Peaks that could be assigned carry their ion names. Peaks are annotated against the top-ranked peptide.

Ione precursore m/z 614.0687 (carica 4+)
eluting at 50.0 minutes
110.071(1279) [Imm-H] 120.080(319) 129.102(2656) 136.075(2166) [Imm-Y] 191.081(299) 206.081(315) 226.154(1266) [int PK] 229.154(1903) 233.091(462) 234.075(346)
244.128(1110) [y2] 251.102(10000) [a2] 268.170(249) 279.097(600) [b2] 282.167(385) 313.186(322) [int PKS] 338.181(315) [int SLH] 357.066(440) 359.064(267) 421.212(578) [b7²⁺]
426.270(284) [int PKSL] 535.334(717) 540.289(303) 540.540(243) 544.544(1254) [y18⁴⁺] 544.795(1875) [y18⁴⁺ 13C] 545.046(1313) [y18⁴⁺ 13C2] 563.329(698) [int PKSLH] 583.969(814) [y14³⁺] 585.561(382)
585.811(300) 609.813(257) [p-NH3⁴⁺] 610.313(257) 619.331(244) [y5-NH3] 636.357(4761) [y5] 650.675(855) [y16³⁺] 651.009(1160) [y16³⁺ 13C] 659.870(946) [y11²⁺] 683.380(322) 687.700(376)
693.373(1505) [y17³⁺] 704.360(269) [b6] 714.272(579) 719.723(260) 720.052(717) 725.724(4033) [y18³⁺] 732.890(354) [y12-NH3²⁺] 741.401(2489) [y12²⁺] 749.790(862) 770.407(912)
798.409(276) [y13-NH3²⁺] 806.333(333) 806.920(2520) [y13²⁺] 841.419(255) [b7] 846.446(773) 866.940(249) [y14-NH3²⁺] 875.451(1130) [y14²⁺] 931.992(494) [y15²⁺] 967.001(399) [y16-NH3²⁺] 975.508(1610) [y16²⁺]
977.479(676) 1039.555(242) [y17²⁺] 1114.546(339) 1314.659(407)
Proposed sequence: DYPKSLHMYANRLLDHRVPQ
P(correct): 99%
Modified residues: none | Chemical formula: C109H169N33O30S | Monoisotopic mass: 2452.2434 Da | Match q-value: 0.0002 | From protein: Apolipoprotein B-100 (APOB, P04114) | Taxon: Homo sapiens

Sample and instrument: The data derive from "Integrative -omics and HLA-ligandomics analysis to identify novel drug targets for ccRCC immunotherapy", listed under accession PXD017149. Source organism: Homo sapiens. Experimental condition: material: tumor tissue; clinical group: clear cell renal cell carcinoma; extract: HLA class II peptides (Tü39 and L243 immunoprecipitation). The peptides went into the measurement without being digested by a protease. Instrument: LTQ Orbitrap, HCD.